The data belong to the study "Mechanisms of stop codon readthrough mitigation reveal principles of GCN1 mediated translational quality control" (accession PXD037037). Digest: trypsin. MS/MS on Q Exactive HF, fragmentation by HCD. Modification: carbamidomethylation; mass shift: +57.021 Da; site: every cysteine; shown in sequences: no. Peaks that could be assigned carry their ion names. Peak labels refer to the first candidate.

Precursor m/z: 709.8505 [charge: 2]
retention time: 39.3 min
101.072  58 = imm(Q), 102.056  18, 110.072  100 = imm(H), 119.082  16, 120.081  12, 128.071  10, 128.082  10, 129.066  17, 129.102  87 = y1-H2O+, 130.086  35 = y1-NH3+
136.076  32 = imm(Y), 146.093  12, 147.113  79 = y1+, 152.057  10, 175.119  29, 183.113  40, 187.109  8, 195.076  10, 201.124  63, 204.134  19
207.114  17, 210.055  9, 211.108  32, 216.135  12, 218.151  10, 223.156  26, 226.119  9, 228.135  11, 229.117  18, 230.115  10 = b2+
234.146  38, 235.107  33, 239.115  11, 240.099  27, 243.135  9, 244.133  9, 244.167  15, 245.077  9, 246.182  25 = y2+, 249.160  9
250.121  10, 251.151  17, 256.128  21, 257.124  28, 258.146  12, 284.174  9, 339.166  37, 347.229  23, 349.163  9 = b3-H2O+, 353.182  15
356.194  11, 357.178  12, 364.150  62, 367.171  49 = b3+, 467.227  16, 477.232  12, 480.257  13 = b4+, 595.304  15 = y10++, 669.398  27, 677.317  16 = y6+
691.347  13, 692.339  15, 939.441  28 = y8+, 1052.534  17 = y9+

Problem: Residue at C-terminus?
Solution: Lysine (K)

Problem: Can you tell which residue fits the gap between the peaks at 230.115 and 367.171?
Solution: The gap is 137.056, which matches histidine (H), residue mass 137.059.

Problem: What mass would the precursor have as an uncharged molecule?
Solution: Mass (neutral) 1417.686 Da, computed as (m/z − 1.00728) × 2.

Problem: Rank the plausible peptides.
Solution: TQHIYVNSDDVK
Certainty: 99%
Lower-ranked matches: none found

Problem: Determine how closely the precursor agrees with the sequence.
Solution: By calculation the m/z is 709.8492, which means an error of +1.9 ppm.